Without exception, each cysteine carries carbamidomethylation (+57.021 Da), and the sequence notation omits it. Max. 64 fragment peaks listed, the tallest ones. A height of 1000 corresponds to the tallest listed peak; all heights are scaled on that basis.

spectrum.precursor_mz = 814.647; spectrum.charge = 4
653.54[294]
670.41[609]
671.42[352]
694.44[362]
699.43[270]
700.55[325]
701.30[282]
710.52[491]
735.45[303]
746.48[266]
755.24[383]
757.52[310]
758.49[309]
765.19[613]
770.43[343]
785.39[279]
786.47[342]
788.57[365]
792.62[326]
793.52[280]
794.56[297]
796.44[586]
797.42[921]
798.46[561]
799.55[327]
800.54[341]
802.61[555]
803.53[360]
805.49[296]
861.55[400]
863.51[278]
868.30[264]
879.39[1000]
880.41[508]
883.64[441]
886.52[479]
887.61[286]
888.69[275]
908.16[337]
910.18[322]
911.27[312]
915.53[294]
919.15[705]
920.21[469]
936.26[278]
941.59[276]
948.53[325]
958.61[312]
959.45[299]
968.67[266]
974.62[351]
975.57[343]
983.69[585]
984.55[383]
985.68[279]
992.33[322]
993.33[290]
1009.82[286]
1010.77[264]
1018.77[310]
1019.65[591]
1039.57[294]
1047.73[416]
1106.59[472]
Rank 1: QLTDVLSEFEQEAEQFAALNINANEYLR
Probability correct: 90%
Intensity explained: 26% | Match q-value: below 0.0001 | Precursor neutral mass: 3254.559 Da | Residues whose order the peaks leave open: Q1-L6, F9-E10, Q11-E12, E14-L19, N20-I21, N22-A23, N24-R28
Matched peaks: [(694.44, "y5"), (879.39, "y7"), (1106.59, "y9"), (883.64, "y15^2"), (919.15, "y16^2"), (1047.73, "y18^2"), (670.41, "b6"), (757.52, "b7"), (886.52, "b8"), (983.69, "y17^2 or b17^2"), (671.42, "b6 isotope"), (880.41, "y7 isotope"), (887.61, "b8 isotope")]

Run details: Cleaved with trypsin. Instrument: LTQ Orbitrap Velos. Fragment m/z values are accurate only to about 0.5.